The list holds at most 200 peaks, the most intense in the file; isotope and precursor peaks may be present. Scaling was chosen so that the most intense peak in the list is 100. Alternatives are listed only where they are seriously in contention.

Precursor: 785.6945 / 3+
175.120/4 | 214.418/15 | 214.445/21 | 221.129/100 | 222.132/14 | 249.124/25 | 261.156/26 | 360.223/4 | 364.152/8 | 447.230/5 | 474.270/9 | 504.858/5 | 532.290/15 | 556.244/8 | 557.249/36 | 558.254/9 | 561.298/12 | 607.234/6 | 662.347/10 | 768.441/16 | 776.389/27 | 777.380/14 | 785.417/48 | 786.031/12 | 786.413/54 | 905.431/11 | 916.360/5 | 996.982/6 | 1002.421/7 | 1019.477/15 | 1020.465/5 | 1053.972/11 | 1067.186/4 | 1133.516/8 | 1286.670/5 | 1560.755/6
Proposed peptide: TFDNEKEKETNNENTSNVNK
Estimated confidence: secure, 99%
Next best: none found
Chemical formula: C95H151N29O41 | Calculated monoisotopic mass: 2354.0622 Da | Error: -0.2 ppm | Bonds covered: 12 of 19 | Protein match: Uncharacterized protein PF3D7_1120000 (PF11_0207, Q8IIG7) | Residues: 62-81 | Species: Plasmodium falciparum | Neutral mass: 2354.062 Da
Annotation:
mz,ion
221.129,a2
776.389,y7
261.156,y2
249.124,b2
1019.477,y9
222.132,a2 iso1
561.298,y5
1053.972,y18^2
905.431,y8
662.347,y6
474.270,y4
364.152,b3
1133.516,y10
607.234,b5
360.223,y3

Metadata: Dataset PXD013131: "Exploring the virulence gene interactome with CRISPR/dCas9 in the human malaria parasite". Sample source (organism): Plasmodium falciparum 3D7. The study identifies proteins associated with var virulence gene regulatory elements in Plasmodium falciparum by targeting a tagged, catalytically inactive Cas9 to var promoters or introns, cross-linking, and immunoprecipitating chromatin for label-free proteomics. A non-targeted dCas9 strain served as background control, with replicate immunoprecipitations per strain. Sample conditions: strain: 3D7. Enzymatic digestion was performed using trypsin. Data were collected with HCD fragmentation on Q Exactive HF-X.